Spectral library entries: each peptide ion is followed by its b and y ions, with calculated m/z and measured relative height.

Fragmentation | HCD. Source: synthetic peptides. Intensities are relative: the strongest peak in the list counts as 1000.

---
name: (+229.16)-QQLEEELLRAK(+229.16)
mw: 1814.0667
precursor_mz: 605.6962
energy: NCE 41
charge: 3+
mz_values: [302.2106, 358.2288, 358.7527, 376.2757, 415.2947, 447.3128, 479.8160, 486.2874, 544.3373, 599.3714, 603.4139, 608.8586, 665.4006, 684.8879, 716.4980, 728.4140, 729.4299, 857.4566, 986.4992, 1087.6672, 1099.5833, 1212.6674, 1216.7098, 1329.7939, 1439.8055, 1457.8525]
intensity_values: [60, 680, 130, 680, 480, 1000, 320, 890, 310, 510, 60, 80, 180, 140, 80, 760, 770, 660, 880, 160, 240, 70, 230, 150, 30, 110]
annotation: ["y3^2+", "b1", "y4^2+", "y1", "y5^2+", "y2", "y6^2+", "b2", "y7^2+", "b3", "y3", "y8^2+", "y9^2+", "b9^2+", "y4", "b4", "y10^2+", "b5", "b6", "y7", "b7", "b8", "y8", "y9", "b10", "y10"]

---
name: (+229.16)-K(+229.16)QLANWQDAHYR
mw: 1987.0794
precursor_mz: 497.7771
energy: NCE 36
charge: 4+
mz_values: [175.1190, 238.1242, 273.6428, 294.2177, 331.1562, 338.1823, 358.2470, 414.7890, 450.3076, 475.2412, 507.3290, 546.2783, 600.3687, 661.3052, 664.3979, 715.4867, 721.9114, 757.4300, 789.3638, 828.5707, 975.4431, 1013.6508, 1089.4861]
intensity_values: [130, 120, 70, 30, 20, 150, 170, 230, 350, 150, 1000, 240, 110, 360, 30, 10, 120, 10, 120, 10, 20, 30, 10]
annotation: ["y1", "y3^2+", "y4^2+", "b1^2+", "y5^2+", "y2", "b2^2+", "b3^2+", "b4^2+", "y3", "b5^2+", "y4", "b6^2+", "y5", "b7^2+", "b2", "b8^2+", "b9^2+", "y6", "b3", "y7", "b5", "y8"]

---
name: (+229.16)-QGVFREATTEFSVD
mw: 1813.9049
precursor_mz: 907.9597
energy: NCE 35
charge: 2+
mz_values: [233.1132, 358.2288, 415.2502, 509.2876, 514.3187, 559.8114, 610.3353, 674.8566, 748.3907, 791.9068, 841.4410, 1348.7058, 1457.6907, 1495.7743]
intensity_values: [140, 200, 110, 30, 150, 30, 120, 1000, 600, 760, 160, 130, 80, 40]
annotation: ["y2", "b1", "b2", "b7^2+", "b3", "b8^2+", "b9^2+", "b10^2+", "b11^2+", "b12^2+", "b13^2+", "b10", "y13", "b11"]

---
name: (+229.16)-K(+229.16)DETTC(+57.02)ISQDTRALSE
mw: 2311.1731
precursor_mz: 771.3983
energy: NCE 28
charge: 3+
mz_values: [148.0604, 235.0925, 294.2177, 351.7312, 416.2525, 466.7763, 517.3001, 575.3148, 597.3155, 653.8575, 676.3624, 697.3735, 702.4550, 761.4028, 791.3893, 818.9163, 919.4479, 1006.4800, 1033.5930, 1039.5513, 1119.5641]
intensity_values: [70, 130, 50, 470, 180, 100, 140, 80, 360, 340, 1000, 160, 40, 130, 80, 980, 60, 220, 40, 60, 70]
annotation: ["y1", "y2", "b1^2+", "b2^2+", "b3^2+", "b4^2+", "b5^2+", "y5", "b6^2+", "b7^2+", "y6", "b8^2+", "b2", "b9^2+", "y7", "b10^2+", "y8", "y9", "b5", "b14^2+", "y10"]

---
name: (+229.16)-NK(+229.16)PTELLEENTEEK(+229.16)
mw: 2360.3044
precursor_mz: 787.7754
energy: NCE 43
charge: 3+
mz_values: [344.2131, 351.2392, 376.2757, 399.7655, 450.2894, 505.3183, 514.8107, 571.3527, 627.8947, 634.3609, 692.4160, 701.4710, 735.4086, 756.9373, 813.9588, 849.4515, 899.5715, 978.4941, 1028.6140, 1107.5367, 1141.6981, 1220.6207, 1254.7822]
intensity_values: [160, 150, 360, 20, 130, 260, 1000, 400, 150, 150, 90, 100, 90, 40, 10, 80, 20, 50, 90, 40, 50, 20, 10]
annotation: ["b1", "b2^2+", "y1", "b3^2+", "b4^2+", "y2", "b5^2+", "b6^2+", "b7^2+", "y3", "b8^2+", "b2", "y4", "b9^2+", "b10^2+", "y5", "b4", "y6", "b5", "y7", "b6", "y8", "b7"]

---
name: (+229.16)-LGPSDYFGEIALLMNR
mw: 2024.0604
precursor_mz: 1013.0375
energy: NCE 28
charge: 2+
mz_values: [175.1190, 289.1619, 343.2543, 400.2757, 420.2024, 533.2864, 584.3605, 646.3705, 699.3875, 717.4076, 830.4917, 841.9140, 862.4508, 1009.5192, 1016.5557, 1163.6241, 1195.5833, 1308.6674, 1326.6875, 1492.7885, 1625.7992, 1682.8207]
intensity_values: [200, 80, 720, 340, 100, 110, 50, 70, 1000, 70, 170, 70, 70, 120, 100, 100, 130, 60, 400, 50, 40, 80]
annotation: ["y1", "y2", "b1", "b2", "y3", "y4", "b4", "y5", "b5", "y6", "y7", "y15^2+", "b6", "b7", "y9", "y10", "b9", "b10", "y11", "b12", "y14", "y15"]

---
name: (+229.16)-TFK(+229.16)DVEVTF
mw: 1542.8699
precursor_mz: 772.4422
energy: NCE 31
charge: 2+
mz_values: [166.0863, 267.1339, 331.2179, 475.7892, 478.2863, 525.3234, 589.8447, 639.3789, 689.9028, 950.5712, 1049.6395, 1066.5981, 1178.6821, 1213.6666, 1277.7506]
intensity_values: [30, 80, 50, 650, 20, 140, 1000, 500, 260, 40, 20, 10, 50, 20, 20]
annotation: ["y1", "y2", "b1", "b4^2+", "b2", "b5^2+", "b6^2+", "b7^2+", "b8^2+", "b4", "b5", "y7", "b6", "y8", "b7"]

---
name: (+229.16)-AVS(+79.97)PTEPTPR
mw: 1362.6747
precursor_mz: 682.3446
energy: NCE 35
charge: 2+
mz_values: [175.1190, 272.1717, 301.2073, 400.2757, 470.2722, 567.2741, 599.3148, 797.4152, 894.4171]
intensity_values: [310, 190, 420, 280, 1000, 30, 90, 910, 80]
annotation: ["y1", "y2", "b1", "b2", "y4", "b3", "y5", "y7", "b6"]

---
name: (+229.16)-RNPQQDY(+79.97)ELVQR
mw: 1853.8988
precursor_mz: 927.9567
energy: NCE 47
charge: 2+
mz_values: [175.1190, 303.1775, 386.2713, 402.2459, 484.7592, 500.3142, 515.3300, 606.2740, 670.7953, 725.4256, 887.4023, 968.5111]
intensity_values: [980, 280, 550, 170, 1000, 290, 360, 110, 210, 210, 300, 340]
annotation: ["y1", "y2", "b1", "y3", "b6^2+", "b2", "y4", "b7^2+", "b8^2+", "b4", "y6", "b6"]

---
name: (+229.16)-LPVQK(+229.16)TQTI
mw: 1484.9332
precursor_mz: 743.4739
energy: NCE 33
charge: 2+
mz_values: [233.1496, 343.2543, 440.3070, 512.8496, 539.3754, 563.3734, 572.3504, 627.4027, 667.4340, 677.9266, 819.5137, 947.5723, 1046.6407, 1143.6935]
intensity_values: [20, 1000, 20, 90, 50, 90, 120, 190, 50, 160, 80, 80, 30, 690]
annotation: ["y2", "b1", "b2", "b5^2+", "b3", "b6^2+", "y8^2+", "b7^2+", "b4", "b8^2+", "y5", "y6", "y7", "y8"]

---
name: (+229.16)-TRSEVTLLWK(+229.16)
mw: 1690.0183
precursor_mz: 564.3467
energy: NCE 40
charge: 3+
mz_values: [244.1631, 287.6791, 331.2179, 352.2004, 376.2757, 401.7346, 452.2585, 508.8005, 562.3550, 565.3425, 574.3510, 658.3822, 675.4391, 703.3936, 788.5232, 802.4620, 889.5709, 903.5097, 1016.5938, 1129.6779, 1204.7139, 1315.7572]
intensity_values: [60, 40, 20, 360, 720, 70, 350, 300, 1000, 140, 10, 70, 420, 110, 120, 50, 60, 180, 200, 140, 20, 20]
annotation: ["b2^2+", "b3^2+", "b1", "b4^2+", "y1", "b5^2+", "b6^2+", "b7^2+", "y2", "b8^2+", "b3", "b9^2+", "y3", "b4", "y4", "b5", "y5", "b6", "b7", "b8", "y8", "b9"]

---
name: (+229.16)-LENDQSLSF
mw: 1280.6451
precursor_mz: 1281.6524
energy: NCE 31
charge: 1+
mz_values: [343.2543, 472.2969, 586.3398, 701.3668, 829.4253, 916.4573, 1029.5414, 1116.5735]
intensity_values: [150, 260, 150, 1000, 390, 640, 440, 290]
annotation: ["b1", "b2", "b3", "b4", "b5", "b6", "b7", "b8"]